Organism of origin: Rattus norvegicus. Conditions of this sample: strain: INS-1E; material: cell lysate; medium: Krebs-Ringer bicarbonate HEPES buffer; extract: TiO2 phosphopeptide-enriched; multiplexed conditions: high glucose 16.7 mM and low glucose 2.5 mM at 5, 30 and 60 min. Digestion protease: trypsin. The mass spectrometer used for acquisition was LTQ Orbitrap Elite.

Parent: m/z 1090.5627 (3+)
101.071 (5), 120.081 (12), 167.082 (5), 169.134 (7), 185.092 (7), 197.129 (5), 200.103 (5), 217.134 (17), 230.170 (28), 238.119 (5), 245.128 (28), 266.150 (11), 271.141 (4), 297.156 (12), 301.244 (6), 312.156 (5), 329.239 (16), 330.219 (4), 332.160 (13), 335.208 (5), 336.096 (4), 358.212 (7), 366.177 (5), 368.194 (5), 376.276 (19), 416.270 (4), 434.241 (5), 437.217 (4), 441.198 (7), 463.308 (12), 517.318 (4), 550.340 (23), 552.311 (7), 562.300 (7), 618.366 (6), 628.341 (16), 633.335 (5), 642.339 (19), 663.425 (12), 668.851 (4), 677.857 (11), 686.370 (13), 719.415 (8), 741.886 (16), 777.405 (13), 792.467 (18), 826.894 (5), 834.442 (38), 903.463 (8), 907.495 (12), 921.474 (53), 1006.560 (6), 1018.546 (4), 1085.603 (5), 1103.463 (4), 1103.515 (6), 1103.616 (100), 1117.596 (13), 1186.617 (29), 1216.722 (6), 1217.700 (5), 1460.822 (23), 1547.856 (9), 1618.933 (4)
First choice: (+229.16)-VSTTTDSPVS(+79.97)PAQAASPFIPVDELSSK(+229.16) [99%]
Monoisotopic mass: 3268.6522 Da; Precursor mass error: +4.3 ppm; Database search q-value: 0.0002; Protein: P2R1A-PPP2R2A-interacting phosphatase regulator 1 (Pabir1, Q6AYT4); Location: 260-286; Protein's organism: Rattus norvegicus; Residues the ladder does not order: P8-V9, S10-A15, P17-I19
Labelled peaks: 101.071 is Q immonium, 120.081 is F immonium, 167.082 is SP-18 internal, 169.134 is PV-28 internal, 185.092 is SP internal, 197.129 is PV internal, 200.103 is AQ internal, 217.134 is PF-28 internal, 230.170 is intact tag, 245.128 is PF internal, 271.141 is AQA internal, 297.156 is PAQ internal, 301.244 is a1, 312.156 is PVD internal, 329.239 is b1, 332.160 is SPF internal, 336.096 is S(+79.97)PA internal, 358.212 is PFI internal, 368.194 is PAQA internal, 376.276 is y1, 416.270 is b2, 441.198 is PVDE internal, 463.308 is y2, 517.318 is b3, 550.340 is y3, 552.311 is y8^2, 618.366 is b4, 663.425 is y4, 719.415 is b5, 792.467 is y5, 834.442 is b6, 903.463 is b7-18, 907.495 is y6, 921.474 is b7, 1006.560 is y7, 1085.603 is y8-18, 1103.616 is y8, 1117.596 is b9, 1186.617 is b10-98, 1460.822 is y11, 1547.856 is y12